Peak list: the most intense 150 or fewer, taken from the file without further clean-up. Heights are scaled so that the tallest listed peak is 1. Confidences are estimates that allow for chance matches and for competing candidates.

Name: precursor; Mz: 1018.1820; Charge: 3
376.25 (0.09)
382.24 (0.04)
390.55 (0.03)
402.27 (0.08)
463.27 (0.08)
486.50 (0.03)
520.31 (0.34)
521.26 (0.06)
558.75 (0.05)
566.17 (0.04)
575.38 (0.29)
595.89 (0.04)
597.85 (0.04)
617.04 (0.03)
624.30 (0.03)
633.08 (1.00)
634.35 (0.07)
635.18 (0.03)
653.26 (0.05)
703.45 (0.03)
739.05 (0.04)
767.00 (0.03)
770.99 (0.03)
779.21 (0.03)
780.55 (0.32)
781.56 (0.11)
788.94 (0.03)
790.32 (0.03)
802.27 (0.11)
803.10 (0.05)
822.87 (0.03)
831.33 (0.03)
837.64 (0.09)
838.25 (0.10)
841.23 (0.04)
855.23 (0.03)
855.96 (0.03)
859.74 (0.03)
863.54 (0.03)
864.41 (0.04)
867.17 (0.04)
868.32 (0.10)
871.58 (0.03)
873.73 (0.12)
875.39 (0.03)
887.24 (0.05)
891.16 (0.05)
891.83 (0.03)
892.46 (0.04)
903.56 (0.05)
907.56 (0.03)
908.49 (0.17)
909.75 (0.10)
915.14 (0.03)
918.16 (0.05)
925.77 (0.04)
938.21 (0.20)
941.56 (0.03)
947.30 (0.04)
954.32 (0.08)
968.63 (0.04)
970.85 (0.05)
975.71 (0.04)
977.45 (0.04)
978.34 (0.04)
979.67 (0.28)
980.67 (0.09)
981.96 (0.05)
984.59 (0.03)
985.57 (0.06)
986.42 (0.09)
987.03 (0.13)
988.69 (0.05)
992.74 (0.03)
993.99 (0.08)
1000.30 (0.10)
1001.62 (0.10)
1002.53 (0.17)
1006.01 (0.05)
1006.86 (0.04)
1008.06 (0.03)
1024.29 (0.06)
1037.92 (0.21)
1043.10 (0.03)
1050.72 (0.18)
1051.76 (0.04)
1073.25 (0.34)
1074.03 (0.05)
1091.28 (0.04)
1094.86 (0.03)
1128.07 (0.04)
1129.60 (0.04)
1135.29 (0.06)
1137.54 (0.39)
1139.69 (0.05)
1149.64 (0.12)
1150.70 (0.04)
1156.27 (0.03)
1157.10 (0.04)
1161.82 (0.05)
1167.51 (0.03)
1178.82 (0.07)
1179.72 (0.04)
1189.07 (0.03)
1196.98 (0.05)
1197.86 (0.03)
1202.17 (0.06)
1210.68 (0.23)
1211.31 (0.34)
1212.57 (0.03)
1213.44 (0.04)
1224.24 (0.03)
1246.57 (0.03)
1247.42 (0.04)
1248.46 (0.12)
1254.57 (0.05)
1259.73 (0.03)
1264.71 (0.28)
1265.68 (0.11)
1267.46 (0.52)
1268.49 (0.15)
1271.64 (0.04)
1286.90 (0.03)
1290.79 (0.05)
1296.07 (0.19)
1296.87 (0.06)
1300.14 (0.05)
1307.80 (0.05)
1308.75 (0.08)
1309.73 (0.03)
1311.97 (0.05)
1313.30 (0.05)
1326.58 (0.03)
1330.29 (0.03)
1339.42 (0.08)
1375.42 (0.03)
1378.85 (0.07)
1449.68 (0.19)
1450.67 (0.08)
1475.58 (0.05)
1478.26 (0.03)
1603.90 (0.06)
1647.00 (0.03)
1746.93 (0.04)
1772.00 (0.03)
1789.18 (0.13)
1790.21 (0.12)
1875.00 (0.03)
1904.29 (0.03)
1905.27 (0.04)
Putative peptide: [+229.1629]-GDRPSEYDDPIEAAEQAAQFIGSK[+229.1629]
Estimated probability: 99%
PTMs: a TMT 6/10/11-plex tag on the N-terminus and a TMT 6/10/11-plex tag on K24
Monoisotopic mass: 3051.5191 Da
Bond coverage: 17 of 23
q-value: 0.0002
Taxon: Paratrimastix pyriformis
Observed mass: 3051.524 Da
Order taken from the database: G1-D2, P4-E6, Y7-D8, P10-E12
Matched peaks: 633.08 b9²⁺, 1267.46 b21²⁺, 1073.25 b18²⁺, 520.31 y3, 780.55 y5, 575.38 b8²⁺, 979.67 y7, 1264.71 b9, 1210.68 b20²⁺, 1037.92 b17²⁺, 938.21 b15²⁺, 1449.68 y12, 1296.07 b22²⁺, 1050.72 y8, 908.49 y6, 1789.18 y15, 873.73 b14²⁺, 1248.46 y21²⁺, 1790.21 y15 M+1, 1149.64 b8, 802.27 b12²⁺, 781.56 y5 M+1, 1265.68 b9 M+1, 376.25 y1, 837.64 y14-H2O²⁺ or b13²⁺, 980.67 y7 M+1, 1450.67 y12 M+1, 463.27 y2, 402.27 b2, 1178.82 y9, 1378.85 y11, 1603.90 b12, 521.26 y3 M+1, 1307.80 y10, 1150.70 b8 M+1, 1179.72 y9 M+1, 1051.76 y8 M+1, 1875.00 b15, 871.58 b6

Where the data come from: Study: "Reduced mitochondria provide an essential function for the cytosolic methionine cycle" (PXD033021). Sample origin: Paratrimastix pyriformis. Experimental condition: material: cells; tmt channels: differential centrifugation subcellular fractions (LOPIT). The proteins had been digested by trypsin. Fragmentation: CID; instrument: Orbitrap Fusion. Fragments were measured at unit resolution, so match them within 0.5 m/z.